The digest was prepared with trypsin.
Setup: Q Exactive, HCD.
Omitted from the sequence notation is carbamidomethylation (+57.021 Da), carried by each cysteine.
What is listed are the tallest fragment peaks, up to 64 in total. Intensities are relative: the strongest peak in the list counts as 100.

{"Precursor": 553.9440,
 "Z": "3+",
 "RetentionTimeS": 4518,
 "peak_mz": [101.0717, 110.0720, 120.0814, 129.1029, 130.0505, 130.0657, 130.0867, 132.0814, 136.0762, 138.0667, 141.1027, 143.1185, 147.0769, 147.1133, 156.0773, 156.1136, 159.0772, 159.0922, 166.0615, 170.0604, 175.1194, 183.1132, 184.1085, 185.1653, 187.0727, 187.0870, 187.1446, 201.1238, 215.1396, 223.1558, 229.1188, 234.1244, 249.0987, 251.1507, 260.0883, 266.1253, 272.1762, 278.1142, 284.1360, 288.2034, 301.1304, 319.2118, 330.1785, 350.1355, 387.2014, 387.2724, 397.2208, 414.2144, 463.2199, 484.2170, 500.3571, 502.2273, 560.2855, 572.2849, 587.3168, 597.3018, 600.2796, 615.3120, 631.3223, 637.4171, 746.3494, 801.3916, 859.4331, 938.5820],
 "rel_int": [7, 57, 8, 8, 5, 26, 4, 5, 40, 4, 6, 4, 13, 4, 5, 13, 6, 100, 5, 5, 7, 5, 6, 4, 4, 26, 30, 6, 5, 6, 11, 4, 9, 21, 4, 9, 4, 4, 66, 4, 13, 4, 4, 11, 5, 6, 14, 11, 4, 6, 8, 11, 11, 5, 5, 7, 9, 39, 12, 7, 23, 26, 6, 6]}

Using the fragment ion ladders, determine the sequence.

Precursor m/z = 553.9440, charge = 3+, neutral mass = 1658.810 Da.

y ladder as read from the C-terminus, with water plus a proton (19.018) as the base:
y1 147.0769: +128.0591 = Q
y2 284.1360: +137.0591 = H
y3 397.2208: +113.0848 = L/I
y4 560.2855: +163.0647 = Y
y5 631.3223: +71.0368 = A
y6 746.3494: +115.0271 = D
y7 859.4331: +113.0837 = L/I
Mass difference, last y ion to MH+: 800.38 = a gap that this step does not resolve

b ions in order from the N-terminus, measured from a proton (1.007):
b? 330.1785: +329.1712 = a gap that this step does not resolve
b? 387.2014: +57.0229 = G
b? 502.2273: +115.0259 = D
b? 615.3120: +113.0847 = L/I
b? 801.3916: +186.0796 = W

These steps get as far as [329.1712]GDLWLDAYLHQ, leaving the gaps open. Any L could be I.

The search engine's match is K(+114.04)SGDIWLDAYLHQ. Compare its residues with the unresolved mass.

329.1712 Da is K(+114.04)S, whose residues add up to 329.170.
Its calculated mass is 1658.805 Da, and the precursor gives 1658.810.

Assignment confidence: 99%
Peak annotations:
159.0922 → imm W
284.1360 → y2
110.0720 → imm H
136.0762 → imm Y
615.3120 → b5
801.3916 → b6
746.3494 → y6
251.1507 → internal LH
397.2208 → y3
147.0769 → y1
631.3223 → y5
350.1355 → internal DAY
229.1188 → internal DI
414.2144 → internal YLH
502.2273 → b4
560.2855 → y4
266.1253 → y2-H2O
101.0717 → imm Q
597.3018 → b5-H2O
859.4331 → y7
159.0772 → internal DA-CO
201.1238 → internal DI-CO
223.1558 → internal LH-CO
484.2170 → b4-H2O
387.2014 → b3
130.0505 → y1-NH3
587.3168 → a5
330.1785 → b2
463.2199 → internal LDAY
260.0883 → internal SGD
187.0727 → internal DA